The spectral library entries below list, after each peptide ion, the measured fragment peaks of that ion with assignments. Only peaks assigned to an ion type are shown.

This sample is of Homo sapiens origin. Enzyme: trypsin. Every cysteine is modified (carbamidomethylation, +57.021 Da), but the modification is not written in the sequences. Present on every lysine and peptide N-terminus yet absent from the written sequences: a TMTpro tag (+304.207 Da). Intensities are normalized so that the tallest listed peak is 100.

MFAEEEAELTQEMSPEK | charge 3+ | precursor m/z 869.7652
227.101 17 internal PE
258.107 18 internal QE
305.214 22 whole tag
451.318 70 y1
580.360 18 y2
654.359 37 b3
677.413 100 y3
764.445 33 y4
783.401 54 b4
895.485 26 y5
912.442 40 b5
1041.485 53 b6
1112.521 32 b7
1113.525 41 b7 isotope
1241.564 59 b8
Estimated confidence: very strong